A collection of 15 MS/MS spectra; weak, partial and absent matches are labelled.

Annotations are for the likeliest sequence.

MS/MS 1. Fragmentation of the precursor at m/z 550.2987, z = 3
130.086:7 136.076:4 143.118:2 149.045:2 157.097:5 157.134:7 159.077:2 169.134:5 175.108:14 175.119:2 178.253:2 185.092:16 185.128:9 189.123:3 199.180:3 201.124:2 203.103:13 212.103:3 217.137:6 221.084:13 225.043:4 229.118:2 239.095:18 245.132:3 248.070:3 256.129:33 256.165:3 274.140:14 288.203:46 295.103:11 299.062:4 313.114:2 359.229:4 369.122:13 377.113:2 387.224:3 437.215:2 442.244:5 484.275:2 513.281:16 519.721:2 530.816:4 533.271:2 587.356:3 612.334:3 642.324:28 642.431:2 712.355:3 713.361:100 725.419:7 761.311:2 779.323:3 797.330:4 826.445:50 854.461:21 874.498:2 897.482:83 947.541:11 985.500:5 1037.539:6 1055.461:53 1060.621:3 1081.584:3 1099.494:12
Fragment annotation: none
Best candidate: no confident match
Precursor neutral mass: 1647.874 Da

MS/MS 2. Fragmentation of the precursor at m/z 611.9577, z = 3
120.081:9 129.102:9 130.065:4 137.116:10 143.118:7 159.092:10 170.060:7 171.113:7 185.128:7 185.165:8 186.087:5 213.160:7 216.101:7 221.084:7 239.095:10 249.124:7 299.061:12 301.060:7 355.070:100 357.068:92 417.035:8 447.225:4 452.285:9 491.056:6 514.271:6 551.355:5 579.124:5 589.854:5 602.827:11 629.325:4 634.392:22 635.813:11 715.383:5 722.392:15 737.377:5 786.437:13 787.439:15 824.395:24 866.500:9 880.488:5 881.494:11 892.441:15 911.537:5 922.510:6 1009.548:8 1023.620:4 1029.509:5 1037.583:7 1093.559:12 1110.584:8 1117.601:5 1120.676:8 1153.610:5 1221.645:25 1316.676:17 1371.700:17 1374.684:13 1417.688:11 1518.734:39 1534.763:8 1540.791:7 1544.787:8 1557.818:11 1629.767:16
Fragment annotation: 185.128 y1, 722.392 y6, 922.510 y8, 1009.548 y9, 1110.584 y10, 635.813 y11²⁺, 1417.688 y12, 1518.734 y13, 824.395 y14²⁺, 1093.559 y10-NH3, 1629.767 y14-H2O, 120.081 Imm-F, 159.092 Imm-W
Best candidate: WETFC(cam)TSSLGETNK(+8)R(+10)
Assignment confidence: 99%
Backbone bonds with an ion: 9 of 14
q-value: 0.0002
From protein: Serine/threonine-protein phosphatase 6 regulatory subunit 3 (PPP6R3, Q5H9R7)
Species: Homo sapiens
Precursor neutral mass: 1832.851 Da
Stretches of unproven order: S8-L9, G10-K14

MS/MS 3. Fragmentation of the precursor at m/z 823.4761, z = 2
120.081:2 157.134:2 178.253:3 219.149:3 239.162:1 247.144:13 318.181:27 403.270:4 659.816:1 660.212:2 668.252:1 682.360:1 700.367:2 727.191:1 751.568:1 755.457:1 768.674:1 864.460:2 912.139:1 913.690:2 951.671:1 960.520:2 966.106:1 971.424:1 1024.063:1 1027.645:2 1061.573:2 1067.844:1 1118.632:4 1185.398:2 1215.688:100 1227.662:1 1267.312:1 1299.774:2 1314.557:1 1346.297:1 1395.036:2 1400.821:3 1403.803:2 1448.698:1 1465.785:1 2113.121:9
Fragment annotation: 1118.632 y10, 1215.688 y11, 247.144 b2, 318.181 b3, 219.149 a2, 120.081 Imm-F
Best candidate: VFAIPPSFASIFLTK(+8)
Assignment confidence: 45%
Precursor neutral mass: 1644.938 Da

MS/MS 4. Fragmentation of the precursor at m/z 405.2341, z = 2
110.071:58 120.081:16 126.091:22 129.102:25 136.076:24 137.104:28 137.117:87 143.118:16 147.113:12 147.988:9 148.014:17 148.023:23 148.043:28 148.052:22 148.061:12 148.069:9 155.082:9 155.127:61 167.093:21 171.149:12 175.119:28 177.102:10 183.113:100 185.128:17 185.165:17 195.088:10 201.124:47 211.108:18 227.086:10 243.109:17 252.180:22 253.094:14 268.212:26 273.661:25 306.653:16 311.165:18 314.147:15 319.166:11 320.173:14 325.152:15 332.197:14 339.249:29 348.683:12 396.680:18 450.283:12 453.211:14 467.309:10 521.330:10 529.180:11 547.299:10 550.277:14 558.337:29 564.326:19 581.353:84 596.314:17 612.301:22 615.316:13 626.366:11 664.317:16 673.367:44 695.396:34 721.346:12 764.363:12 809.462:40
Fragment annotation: 155.127 y1, 268.212 y2, 339.249 y3, 467.309 y4, 581.353 y5, 137.117 y1-H2O, 450.283 y4-NH3, 564.326 y5-NH3, 332.197 y6-NH3²⁺, 211.108 b2-H2O, 325.152 b3-H2O, 453.211 b4-H2O, 201.124 a2, 809.462 precursor, 314.147 int NQA
Best candidate: EVNQALK(+8)
Assignment confidence: 99%
Backbone bonds with an ion: 5 of 6
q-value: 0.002
From protein: RUN and FYVE domain-containing protein 1 (RUFY1, Q96T51)
Species: Homo sapiens
Precursor neutral mass: 808.454 Da
Stretches of unproven order: E1-V2

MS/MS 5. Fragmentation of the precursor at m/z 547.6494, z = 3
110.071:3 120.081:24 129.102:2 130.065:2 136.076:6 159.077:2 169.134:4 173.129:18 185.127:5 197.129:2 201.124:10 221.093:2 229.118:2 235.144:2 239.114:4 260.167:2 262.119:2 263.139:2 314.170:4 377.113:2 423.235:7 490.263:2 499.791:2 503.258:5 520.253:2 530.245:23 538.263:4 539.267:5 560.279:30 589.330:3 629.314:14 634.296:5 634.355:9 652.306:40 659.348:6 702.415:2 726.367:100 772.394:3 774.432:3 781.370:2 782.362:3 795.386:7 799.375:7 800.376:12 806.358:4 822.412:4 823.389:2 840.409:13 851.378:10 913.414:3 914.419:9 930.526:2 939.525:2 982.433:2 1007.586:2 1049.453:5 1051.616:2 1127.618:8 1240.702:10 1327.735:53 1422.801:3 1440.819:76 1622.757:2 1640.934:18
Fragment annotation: 185.127 y1, 260.167 y4²⁺, 634.355 y5, 499.791 y8²⁺, 1127.618 y9, 1240.702 y10, 1327.735 y11, 1440.819 y12, 201.124 b2, 1007.586 b9, 1422.801 y12-H2O, 173.129 a2, 1640.934 precursor
Best candidate: SLLSLELK(+8)DDR(+10)PAR(+10)
Assignment confidence: 99%
Backbone bonds with an ion: 8 of 13
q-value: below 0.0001
From protein: B-lymphocyte antigen CD19 (CD19, P15391)
Species: Homo sapiens
Precursor neutral mass: 1639.926 Da
Stretches of unproven order: S1-L2, L7-D9, R11-A13

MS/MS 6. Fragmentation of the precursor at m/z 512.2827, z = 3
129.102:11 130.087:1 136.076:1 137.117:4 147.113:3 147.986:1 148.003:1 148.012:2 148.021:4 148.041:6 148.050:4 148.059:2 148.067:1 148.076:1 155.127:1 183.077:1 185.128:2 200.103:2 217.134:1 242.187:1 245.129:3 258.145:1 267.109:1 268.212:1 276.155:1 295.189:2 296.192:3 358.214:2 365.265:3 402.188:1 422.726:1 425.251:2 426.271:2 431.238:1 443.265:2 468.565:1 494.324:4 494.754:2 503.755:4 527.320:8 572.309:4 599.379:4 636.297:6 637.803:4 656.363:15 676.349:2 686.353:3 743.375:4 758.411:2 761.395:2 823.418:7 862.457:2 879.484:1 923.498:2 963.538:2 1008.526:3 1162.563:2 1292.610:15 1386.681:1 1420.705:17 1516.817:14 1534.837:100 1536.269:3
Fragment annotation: 185.128 y1, 426.271 y3, 527.320 y4, 656.363 y5, 425.251 y7²⁺, 963.538 y8, 443.265 b3, 572.309 b4, 686.353 b5, 743.375 b6, 879.484 b7, 1008.526 b8, 676.349 y11-NH3²⁺, 862.457 b7-NH3, 431.238 b7-H2O²⁺, 1534.837 precursor, 136.076 Imm-Y
Best candidate: R(+10)YLENGK(+8)ETLQR(+10)
Assignment confidence: 99%
Backbone bonds with an ion: 8 of 11
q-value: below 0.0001
Precursor neutral mass: 1533.826 Da
Stretches of unproven order: R1-L3, L10-Q11

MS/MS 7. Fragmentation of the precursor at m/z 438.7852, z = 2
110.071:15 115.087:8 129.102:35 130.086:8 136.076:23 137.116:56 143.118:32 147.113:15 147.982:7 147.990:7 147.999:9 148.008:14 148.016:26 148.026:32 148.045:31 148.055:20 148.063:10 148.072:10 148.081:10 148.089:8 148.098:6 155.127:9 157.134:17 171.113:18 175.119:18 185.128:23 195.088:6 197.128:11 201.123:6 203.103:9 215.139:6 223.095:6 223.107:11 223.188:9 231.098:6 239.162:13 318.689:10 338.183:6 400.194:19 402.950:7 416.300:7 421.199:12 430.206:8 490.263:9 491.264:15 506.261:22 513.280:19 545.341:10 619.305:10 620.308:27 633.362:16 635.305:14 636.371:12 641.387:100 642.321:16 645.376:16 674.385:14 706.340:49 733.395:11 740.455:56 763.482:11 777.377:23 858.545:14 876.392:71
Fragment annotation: 185.128 y1, 641.387 y5, 740.455 y6
Best candidate: K(+8)VTELLR(+10)
Assignment confidence: 98%
Backbone bonds with an ion: 3 of 6
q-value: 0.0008
From protein: Syntaxin-binding protein 2 (STXBP2, Q15833)
Species: Homo sapiens
Precursor neutral mass: 875.556 Da
Stretches of unproven order: T3-L6

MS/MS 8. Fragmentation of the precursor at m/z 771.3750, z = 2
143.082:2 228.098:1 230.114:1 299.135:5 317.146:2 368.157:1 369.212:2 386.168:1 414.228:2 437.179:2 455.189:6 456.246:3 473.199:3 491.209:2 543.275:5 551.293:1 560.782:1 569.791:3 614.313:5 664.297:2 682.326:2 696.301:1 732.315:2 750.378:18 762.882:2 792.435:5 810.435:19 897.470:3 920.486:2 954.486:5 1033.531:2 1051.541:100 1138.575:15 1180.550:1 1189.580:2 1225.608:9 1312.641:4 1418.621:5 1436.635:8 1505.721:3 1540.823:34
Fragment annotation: 369.212 y3, 456.246 y4, 543.275 y5, 614.313 y6, 810.435 y8, 897.470 y9, 954.486 y10, 1051.541 y11, 1138.575 y12, 569.791 y12²⁺, 1225.608 y13, 1312.641 y14, 143.082 b2, 230.114 b3, 317.146 b4, 491.209 b6, 732.315 b9, 1033.531 y11-H2O, 560.782 y12-H2O²⁺, 299.135 b4-H2O, 386.168 b5-H2O, 473.199 b6-H2O
Best candidate: AASSSSPGSPVASSPSR(+10)
Assignment confidence: 99%
Backbone bonds with an ion: 12 of 16
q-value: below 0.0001
From protein: Golgi-specific brefeldin A-resistance guanine nucleotide exchange factor 1 (GBF1, Q92538)
Species: Homo sapiens
Precursor neutral mass: 1540.735 Da
Stretches of unproven order: P10-V11, P15-R17

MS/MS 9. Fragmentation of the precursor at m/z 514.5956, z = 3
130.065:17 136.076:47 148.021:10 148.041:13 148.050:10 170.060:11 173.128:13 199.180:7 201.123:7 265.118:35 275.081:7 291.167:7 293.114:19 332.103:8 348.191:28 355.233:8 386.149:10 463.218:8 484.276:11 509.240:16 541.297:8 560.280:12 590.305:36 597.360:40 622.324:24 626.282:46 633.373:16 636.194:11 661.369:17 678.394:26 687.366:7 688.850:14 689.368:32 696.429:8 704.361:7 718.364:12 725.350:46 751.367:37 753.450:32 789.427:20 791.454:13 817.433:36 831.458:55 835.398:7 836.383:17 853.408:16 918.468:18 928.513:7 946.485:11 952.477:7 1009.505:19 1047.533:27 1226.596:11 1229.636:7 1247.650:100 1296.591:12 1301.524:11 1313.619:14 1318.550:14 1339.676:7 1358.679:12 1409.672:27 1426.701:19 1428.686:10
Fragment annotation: 348.191 y2, 463.218 y3, 626.282 y4, 725.350 y5, 853.408 y6, 952.477 y7, 590.305 b6, 689.368 b7, 817.433 b8, 835.398 y6-H2O, 836.383 y6-NH3, 136.076 Imm-Y
Best candidate: VPHNAAVQVYDYR(+10)
Assignment confidence: 99%
Backbone bonds with an ion: 6 of 12
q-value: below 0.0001
From protein: Major vault protein (MVP, Q14764)
Species: Homo sapiens
Precursor neutral mass: 1540.765 Da
Stretches of unproven order: V1-A6, Y12-R13

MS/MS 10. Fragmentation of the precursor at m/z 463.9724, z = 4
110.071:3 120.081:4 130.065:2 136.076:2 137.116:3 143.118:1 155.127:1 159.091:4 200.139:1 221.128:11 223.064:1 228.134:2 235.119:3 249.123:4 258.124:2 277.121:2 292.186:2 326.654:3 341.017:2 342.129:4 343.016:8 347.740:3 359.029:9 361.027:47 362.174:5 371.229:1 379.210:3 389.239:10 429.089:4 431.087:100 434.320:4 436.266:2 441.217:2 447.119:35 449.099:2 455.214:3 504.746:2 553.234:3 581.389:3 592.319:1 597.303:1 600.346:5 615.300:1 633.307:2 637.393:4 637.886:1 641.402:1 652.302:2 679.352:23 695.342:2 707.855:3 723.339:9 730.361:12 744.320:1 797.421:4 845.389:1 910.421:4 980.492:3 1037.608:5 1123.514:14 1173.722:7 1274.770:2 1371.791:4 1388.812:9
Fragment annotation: 155.127 y1, 292.186 y2, 389.239 y3, 633.307 y5, 730.361 y6, 845.389 y7, 553.234 b4, 277.121 b4²⁺, 652.302 b5, 326.654 b5²⁺, 723.339 b6, 362.174 b6²⁺, 455.214 b7²⁺, 504.746 b8²⁺, 1123.514 b9, 137.116 y1-H2O, 371.229 y3-H2O, 615.300 y5-H2O, 695.342 a6, 110.071 Imm-H, 120.081 Imm-F, 159.091 Imm-W
Best candidate: HMFHVAWVDPEDPHK(+8)
Assignment confidence: 99%
Backbone bonds with an ion: 10 of 14
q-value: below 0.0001
From protein: Acetyl-CoA carboxylase 2 (ACACB, O00763)
Species: Homo sapiens
Precursor neutral mass: 1851.860 Da
Stretches of unproven order: H1-H4, E11-D12

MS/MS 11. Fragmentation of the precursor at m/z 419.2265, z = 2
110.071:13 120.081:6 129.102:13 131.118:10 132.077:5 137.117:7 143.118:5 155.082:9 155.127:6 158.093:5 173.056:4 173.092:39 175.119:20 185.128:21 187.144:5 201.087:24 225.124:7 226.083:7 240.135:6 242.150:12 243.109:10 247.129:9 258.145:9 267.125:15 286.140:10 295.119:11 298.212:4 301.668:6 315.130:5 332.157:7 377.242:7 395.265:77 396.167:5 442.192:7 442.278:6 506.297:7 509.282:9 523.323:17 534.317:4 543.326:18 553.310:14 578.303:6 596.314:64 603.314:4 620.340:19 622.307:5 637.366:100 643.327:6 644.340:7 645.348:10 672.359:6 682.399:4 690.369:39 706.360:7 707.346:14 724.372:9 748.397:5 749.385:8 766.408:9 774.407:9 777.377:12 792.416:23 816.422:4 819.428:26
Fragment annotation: 185.128 y1, 298.212 y2, 395.265 y3, 523.323 y4, 637.366 y5, 766.408 y6, 201.087 b2, 315.130 b3, 506.297 y4-NH3, 620.340 y5-NH3, 748.397 y6-H2O, 749.385 y6-NH3, 173.092 a2
Best candidate: AENQPIR(+10)
Assignment confidence: 99%
Backbone bonds with an ion: 6 of 6
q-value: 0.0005
From protein: Leucine-rich PPR motif-containing protein, mitochondrial (LRPPRC, P42704)
Species: Homo sapiens
Precursor neutral mass: 836.438 Da
Stretches of unproven order: none

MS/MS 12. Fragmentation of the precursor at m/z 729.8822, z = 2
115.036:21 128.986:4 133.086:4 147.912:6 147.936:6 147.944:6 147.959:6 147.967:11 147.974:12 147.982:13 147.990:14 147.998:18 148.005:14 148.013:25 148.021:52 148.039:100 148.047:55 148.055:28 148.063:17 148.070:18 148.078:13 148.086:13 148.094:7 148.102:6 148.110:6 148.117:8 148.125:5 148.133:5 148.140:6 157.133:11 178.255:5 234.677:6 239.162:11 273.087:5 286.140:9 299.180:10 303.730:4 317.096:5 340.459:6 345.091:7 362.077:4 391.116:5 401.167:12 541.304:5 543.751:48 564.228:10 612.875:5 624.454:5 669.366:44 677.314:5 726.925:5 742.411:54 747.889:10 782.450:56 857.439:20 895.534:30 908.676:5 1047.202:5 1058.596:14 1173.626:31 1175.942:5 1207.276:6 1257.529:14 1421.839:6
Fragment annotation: 299.180 y3, 541.304 y5, 669.366 y7, 782.450 y8, 895.534 y9, 1058.596 y10, 1173.626 y11, 286.140 b3, 401.167 b4, 564.228 b5, 677.314 b6
Best candidate: DGLDYILGALESGK(+8)
Assignment confidence: 99%
Backbone bonds with an ion: 7 of 13
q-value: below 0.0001
From protein: Nucleolar MIF4G domain-containing protein 1 (NOM1, Q5C9Z4)
Species: Homo sapiens
Precursor neutral mass: 1457.750 Da
Stretches of unproven order: D1-L3, G8-A9, L10-E11, S12-K14

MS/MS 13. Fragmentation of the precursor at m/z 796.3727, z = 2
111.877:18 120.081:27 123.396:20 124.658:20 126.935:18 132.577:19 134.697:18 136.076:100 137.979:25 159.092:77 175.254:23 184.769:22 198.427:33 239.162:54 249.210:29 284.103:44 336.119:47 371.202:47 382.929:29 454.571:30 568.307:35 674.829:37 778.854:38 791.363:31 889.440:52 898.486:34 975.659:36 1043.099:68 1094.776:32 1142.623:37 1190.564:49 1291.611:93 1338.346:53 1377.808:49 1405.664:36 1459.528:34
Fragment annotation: 371.202 y3, 889.440 y7, 1190.564 y10, 1291.611 y11, 1405.664 y12, 284.103 b2-NH3, 120.081 Imm-F, 159.092 Imm-W
Best candidate: WNTDSVEEFLSEK(+8)
Assignment confidence: 90%
Backbone bonds with an ion: 5 of 12
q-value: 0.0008
From protein: Selenoprotein F (SELENOF, O60613)
Species: Homo sapiens
Precursor neutral mass: 1590.731 Da
Stretches of unproven order: D4-V6, E7-L10, S11-K13

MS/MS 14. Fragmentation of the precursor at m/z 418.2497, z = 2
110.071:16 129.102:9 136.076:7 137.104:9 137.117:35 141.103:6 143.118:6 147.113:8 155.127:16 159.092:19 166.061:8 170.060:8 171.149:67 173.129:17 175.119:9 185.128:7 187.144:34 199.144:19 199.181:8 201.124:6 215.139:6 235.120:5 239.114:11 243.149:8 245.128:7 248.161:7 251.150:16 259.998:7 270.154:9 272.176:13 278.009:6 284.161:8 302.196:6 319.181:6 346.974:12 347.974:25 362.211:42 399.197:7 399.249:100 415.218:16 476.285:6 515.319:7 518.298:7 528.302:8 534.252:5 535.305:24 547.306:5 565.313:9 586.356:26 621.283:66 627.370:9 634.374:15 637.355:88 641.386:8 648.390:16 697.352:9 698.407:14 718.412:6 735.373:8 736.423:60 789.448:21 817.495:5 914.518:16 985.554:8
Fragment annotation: 155.127 y1, 302.196 y2, 399.249 y3, 637.355 y5, 319.181 y5²⁺, 736.423 y6, 199.144 b2, 137.117 y1-H2O, 518.298 y4-H2O, 718.412 y6-H2O, 171.149 a2, 110.071 Imm-H
Best candidate: VVTHPFK(+8)
Assignment confidence: 99%
Backbone bonds with an ion: 5 of 6
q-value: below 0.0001
From protein: NADPH oxidase 2 (CYBB, P04839)
Species: Homo sapiens
Precursor neutral mass: 834.485 Da
Stretches of unproven order: T3-H4

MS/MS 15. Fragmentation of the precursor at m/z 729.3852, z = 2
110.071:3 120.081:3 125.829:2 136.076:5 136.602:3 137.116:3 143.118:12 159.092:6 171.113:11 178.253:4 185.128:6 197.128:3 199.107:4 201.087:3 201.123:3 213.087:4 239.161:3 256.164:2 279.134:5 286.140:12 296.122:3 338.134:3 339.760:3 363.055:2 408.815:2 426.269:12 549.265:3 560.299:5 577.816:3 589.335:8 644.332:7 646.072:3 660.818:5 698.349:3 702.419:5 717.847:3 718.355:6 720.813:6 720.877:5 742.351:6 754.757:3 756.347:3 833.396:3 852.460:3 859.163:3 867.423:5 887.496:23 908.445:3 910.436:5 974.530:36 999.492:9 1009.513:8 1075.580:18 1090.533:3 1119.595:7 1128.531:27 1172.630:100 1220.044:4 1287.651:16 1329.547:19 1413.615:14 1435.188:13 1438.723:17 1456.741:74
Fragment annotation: 185.128 y1, 256.164 y2, 426.269 y4, 589.335 y5, 702.419 y6, 887.496 y8, 974.530 y9, 1075.580 y10, 1172.630 y11, 1287.651 y12, 644.332 y12²⁺, 171.113 b2, 286.140 b3, 756.347 b8, 577.816 y11-H2O²⁺, 143.118 a2, 720.877 precursor-NH3²⁺, 199.107 int PT, 213.087 int DP, 136.076 Imm-Y
Best candidate: AVDPTSGQLYGLAR(+10)
Assignment confidence: 99%
Backbone bonds with an ion: 10 of 13
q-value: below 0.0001
From protein: Nuclear pore membrane glycoprotein 210 (NUP210, Q8TEM1)
Species: Homo sapiens
Precursor neutral mass: 1456.756 Da
Stretches of unproven order: A1-V2, G7-Q8, G11-L12

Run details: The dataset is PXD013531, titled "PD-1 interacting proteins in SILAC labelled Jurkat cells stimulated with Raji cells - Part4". The sample was taken from Homo sapiens. The study identifies proteins that interact with PD-1 in Jurkat T cells expressing Twin-Strep-tagged PD-1 after contact with SILAC heavy-labelled Raji B cells, expressing or lacking PD-L1, that present the superantigen SEE. Cells were analysed before stimulation and after 2 min of stimulation, in three independent replicates. Enzyme: trypsin. Instrument: Orbitrap Fusion Lumos. Charge deconvolution was applied to those fragments whose charge was readable.